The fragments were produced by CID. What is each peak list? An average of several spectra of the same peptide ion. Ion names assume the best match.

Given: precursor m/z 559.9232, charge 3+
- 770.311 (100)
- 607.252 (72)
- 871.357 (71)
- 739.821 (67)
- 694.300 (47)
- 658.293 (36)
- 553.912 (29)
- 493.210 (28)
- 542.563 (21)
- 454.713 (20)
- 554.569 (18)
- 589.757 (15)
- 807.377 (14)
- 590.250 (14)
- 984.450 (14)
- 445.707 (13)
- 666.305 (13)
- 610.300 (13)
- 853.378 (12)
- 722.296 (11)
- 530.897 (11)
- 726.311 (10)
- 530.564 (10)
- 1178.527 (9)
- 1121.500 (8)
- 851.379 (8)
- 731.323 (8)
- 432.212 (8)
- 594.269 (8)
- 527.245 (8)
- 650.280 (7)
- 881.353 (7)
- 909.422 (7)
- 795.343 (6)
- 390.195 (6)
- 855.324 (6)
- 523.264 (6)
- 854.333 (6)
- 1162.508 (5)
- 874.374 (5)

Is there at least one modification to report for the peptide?
Yes, it is modified: carbamidomethylation on C11.

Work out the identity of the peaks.
493.210 (y4) | 607.252 (y5) | 770.311 (y6) | 871.357 (y7) | 984.450 (y8) | 1121.500 (y9) | 1178.527 (y10) | 589.757 (y10++) | 658.293 (y11++) | 739.821 (y12++) | 694.300 (b6) | 807.377 (b7) | 454.713 (b8++) | 854.333 (y7-NH3) | 795.343 (y13-NH3++) | 445.707 (b8-H2O++) | 527.245 (b9-H2O++) | 666.305 (a6) | 553.912 (precursor-H2O+++) | 590.250 (y10++ M+1) | 855.324 (y7-NH3 M+1)

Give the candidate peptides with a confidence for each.
AQYHGHLTYNC[+57.0215]ASR (99%)